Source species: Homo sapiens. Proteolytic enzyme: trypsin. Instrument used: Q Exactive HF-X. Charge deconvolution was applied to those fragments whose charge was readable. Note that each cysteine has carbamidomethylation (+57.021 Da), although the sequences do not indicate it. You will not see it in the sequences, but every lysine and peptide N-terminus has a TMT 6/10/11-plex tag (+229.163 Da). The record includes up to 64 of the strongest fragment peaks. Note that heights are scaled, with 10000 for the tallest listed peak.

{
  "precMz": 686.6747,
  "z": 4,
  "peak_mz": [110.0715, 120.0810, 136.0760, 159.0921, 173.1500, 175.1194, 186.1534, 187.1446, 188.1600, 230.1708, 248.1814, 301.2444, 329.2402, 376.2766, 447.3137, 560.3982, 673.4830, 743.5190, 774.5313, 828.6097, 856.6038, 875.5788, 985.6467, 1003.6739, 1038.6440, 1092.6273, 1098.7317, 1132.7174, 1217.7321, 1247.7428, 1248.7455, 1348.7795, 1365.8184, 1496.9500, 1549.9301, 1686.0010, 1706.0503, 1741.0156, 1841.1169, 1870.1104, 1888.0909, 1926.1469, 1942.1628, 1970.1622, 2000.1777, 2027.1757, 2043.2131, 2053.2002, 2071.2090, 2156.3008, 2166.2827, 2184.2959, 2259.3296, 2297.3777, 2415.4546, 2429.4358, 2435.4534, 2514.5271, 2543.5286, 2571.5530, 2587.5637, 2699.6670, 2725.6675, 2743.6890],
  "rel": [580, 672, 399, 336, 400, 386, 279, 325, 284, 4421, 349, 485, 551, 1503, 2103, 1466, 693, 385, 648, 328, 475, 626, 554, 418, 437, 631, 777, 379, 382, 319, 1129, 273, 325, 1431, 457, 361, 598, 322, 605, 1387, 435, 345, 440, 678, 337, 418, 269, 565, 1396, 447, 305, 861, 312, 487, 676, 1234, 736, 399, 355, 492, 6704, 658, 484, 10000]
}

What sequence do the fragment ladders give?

A precursor at m/z 686.6747 with charge 4+ means a neutral mass of 2742.670 Da.

Start at 19.018 (water plus a proton) and follow the y series from the C-terminus:
y1 376.2766: +357.2588 = K(+229.16)
y2 447.3137: +71.0371 = A
y3 560.3982: +113.0845 = L/I
y4 673.4830: +113.0848 = L/I
y5 774.5313: +101.0483 = T
y6 875.5788: +101.0475 = T
y7 1038.6440: +163.0652 = Y
y9 1496.9500: +458.3060 = a gap, perhaps K(+229.16) + T
y11 1741.0156: +244.0656 = a gap, perhaps D + E
y12 1888.0909: +147.0753 = F
y? 2415.4546: +527.3637 = an unassigned stretch
What is left from the last y ion to MH+: 328.22 = V with the terminal +229.16

b series, read from the N-terminus, starting from a proton (1.007):
b1 329.2402: +328.2329 = V with the terminal +229.16
b3 743.5190: +414.2788 = a gap, perhaps G + K(+229.16)
b4 856.6038: +113.0848 = L/I
b5 1003.6739: +147.0701 = F
b6 1132.7174: +129.0435 = E
b7 1247.7428: +115.0254 = D
b8 1348.7795: +101.0367 = T
b9 1706.0503: +357.2708 = K(+229.16)
b11 1970.1622: +264.1119 = a gap, perhaps T + Y
b12 2071.2090: +101.0468 = T
b13 2184.2959: +113.0869 = L/I
b14 2297.3777: +113.0818 = L/I
From the final b ion to the whole peptide (MH+ minus water): 428.29 = a gap, perhaps A + K(+229.16)

Partial sequence: V[gap 414.2788]LFEDTKYTTLLAK. I and L are not distinguished.

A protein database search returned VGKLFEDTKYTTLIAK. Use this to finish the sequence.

GK(tmt) weighs 414.279, for the gap of 414.2788.
Calculated mass 2742.671 Da; observed 2742.670 Da.

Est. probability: 0.99
Ion assignments: 376.2766 (y1) | 447.3137 (y2) | 560.3982 (y3) | 673.4830 (y4) | 774.5313 (y5) | 875.5788 (y6) | 1038.6440 (y7) | 1496.9500 (y9) | 1741.0156 (y11) | 1888.0909 (y12) | 2415.4546 (y15) | 329.2402 (b1) | 743.5190 (b3) | 856.6038 (b4) | 1003.6739 (b5) | 1132.7174 (b6) | 1247.7428 (b7) | 1348.7795 (b8) | 1706.0503 (b9) | 1970.1622 (b11) | 2071.2090 (b12) | 2184.2959 (b13) | 2297.3777 (b14) | 2053.2002 (b12-H2O) | 2166.2827 (b13-H2O) | 301.2444 (a1) | 828.6097 (a4) | 1942.1628 (a11) | 2043.2131 (a12) | 2156.3008 (a13) | 2743.6890 (precursor) | 120.0810 (Imm-F) | 136.0760 (Imm-Y) | 230.1708 (cleaved tag)